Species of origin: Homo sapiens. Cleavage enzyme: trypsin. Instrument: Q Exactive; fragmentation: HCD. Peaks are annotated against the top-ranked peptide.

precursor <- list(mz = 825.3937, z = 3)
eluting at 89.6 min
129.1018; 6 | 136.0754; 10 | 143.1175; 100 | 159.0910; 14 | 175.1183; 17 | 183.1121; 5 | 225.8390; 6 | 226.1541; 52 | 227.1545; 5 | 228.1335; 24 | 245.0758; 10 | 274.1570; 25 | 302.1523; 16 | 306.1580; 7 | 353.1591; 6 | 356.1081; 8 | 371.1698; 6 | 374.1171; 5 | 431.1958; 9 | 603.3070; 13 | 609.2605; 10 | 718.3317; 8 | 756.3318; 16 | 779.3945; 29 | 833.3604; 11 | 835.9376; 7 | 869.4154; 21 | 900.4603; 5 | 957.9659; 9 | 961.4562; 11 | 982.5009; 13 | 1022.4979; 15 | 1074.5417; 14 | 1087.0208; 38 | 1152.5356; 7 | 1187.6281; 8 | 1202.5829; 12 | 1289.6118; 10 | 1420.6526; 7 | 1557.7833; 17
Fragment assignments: 175.1183 -> y1 +R, 603.3070 -> y5, 718.3317 -> y6 +D, 833.3604 -> y7 +D, 961.4562 -> y8 +K, 1074.5417 -> y9 +I, 1187.6281 -> y10 +I, 1557.7833 -> y13 +PSW, 779.3945 -> y13²⁺, 835.9376 -> y14²⁺ +L, 900.4603 -> y15²⁺ +E, 957.9659 -> y16²⁺ +D, 1022.4979 -> y17²⁺ +E, 1087.0208 -> y18²⁺ +E, 1152.5356 -> y19²⁺ +M, 302.1523 -> b2 +[+57.0215]-LM, 431.1958 -> b3 +E, 143.1175 -> a1, 274.1570 -> a2, 245.0758 -> int ED, 353.1591 -> int PSW-H2O, 356.1081 -> int EED-H2O, 371.1698 -> int PSW, 374.1171 -> int EED, 159.0910 -> W immonium
Interpretation: [+57.0215]-LMEEDELPSWIIKDDAEVER [70%]; or LM[+57.0215]EEDELPSWIIKDDAEVER [10%]
Localization is not certain.